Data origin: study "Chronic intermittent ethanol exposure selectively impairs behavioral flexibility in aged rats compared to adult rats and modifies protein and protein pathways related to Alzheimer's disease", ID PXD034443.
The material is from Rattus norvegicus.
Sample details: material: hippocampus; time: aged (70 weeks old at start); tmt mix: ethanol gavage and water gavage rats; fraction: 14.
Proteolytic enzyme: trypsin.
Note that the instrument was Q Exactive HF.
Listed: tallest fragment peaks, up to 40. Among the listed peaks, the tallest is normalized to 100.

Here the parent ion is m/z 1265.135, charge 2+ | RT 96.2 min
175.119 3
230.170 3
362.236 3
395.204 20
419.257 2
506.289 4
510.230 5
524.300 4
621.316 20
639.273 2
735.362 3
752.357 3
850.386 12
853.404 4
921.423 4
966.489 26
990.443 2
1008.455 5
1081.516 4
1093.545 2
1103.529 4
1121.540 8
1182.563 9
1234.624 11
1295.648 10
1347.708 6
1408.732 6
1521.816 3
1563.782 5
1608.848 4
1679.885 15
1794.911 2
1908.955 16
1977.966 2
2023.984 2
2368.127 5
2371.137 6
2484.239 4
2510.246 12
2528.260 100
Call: (tmtpro)-GGSDNDASLIITDLTLEDYGR
Match probability: 99%
Modifications: a TMTpro tag on the N-terminus | Elemental formula: C101[13C]7H174N26[15N]2O41 | Calculated mass: 2528.2567 Da | Explained intensity: 62% | Backbone bonds with an ion: 19 of 20 | Protein match: Hyaluronan and proteoglycan link protein 1 (Hapln1, P03994) | Measured neutral mass: 2528.255 Da | Order not fixed by the main ion series: Y19-G20
Assignments:
  966.489 y8
  621.316 b4
  395.204 y3
  1908.955 y17
  1679.885 y15
  850.386 b6
  1234.624 b10
  1295.648 y11
  1182.563 y10
  1121.540 b9
  1408.732 y12
  1347.708 b11
  1563.782 b13
  510.230 y4
  1008.455 b8
  1081.516 y9
  1608.848 y14
  853.404 y7
  1103.529 b9-H2O
  506.289 b3
  921.423 b7
  1521.816 y13
  362.236 b1
  752.357 y6
  175.119 y1
  735.362 b5
  990.443 b8-H2O
  639.273 y5
  1794.911 y16
  2023.984 y18
  1093.545 a9
  419.257 b2